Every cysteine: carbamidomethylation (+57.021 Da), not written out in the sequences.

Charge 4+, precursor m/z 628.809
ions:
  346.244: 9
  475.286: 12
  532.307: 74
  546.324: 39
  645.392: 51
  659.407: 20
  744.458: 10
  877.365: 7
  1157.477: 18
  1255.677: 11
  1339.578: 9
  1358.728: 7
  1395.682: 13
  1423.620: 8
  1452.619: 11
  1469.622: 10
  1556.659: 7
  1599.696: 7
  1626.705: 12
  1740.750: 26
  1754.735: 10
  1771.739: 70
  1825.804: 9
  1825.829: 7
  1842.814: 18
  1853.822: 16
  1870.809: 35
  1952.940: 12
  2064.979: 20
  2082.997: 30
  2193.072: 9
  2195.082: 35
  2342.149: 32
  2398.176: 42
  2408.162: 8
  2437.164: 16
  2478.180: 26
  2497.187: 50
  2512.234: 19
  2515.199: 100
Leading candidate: NGFIQSLKDDPSQSANLLAEAKK with a calcium ion in place of two protons (+37.947 Da); the site is not settled
Estimated probability: 0.40
Fragment annotation:
346.244 y3
475.286 y4
546.324 y5
659.407 y6
1626.705 b15
1740.750 b16
1825.829 a17
1853.822 b17
1952.940 y18
2398.176 y22
2512.234 prec

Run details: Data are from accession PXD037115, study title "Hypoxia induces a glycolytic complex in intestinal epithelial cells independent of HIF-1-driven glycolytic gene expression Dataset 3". organism=Homo sapiens. The study asks how hypoxia promotes glycolysis beyond HIF-1-driven transcription of glycolytic enzymes. Rate-limiting glycolytic enzymes were immunoprecipitated from Caco-2 intestinal epithelial cells kept in normoxia or hypoxia (1% O2), and their interactomes were analysed by mass spectrometry. Sample conditions: strain: Caco-2; material: cells. Proteolytic enzyme: trypsin. Tandem mass spectra were obtained on Q Exactive. These are deconvoluted peaks, so an ion of higher charge, the precursor included, can appear at its 1+ m/z.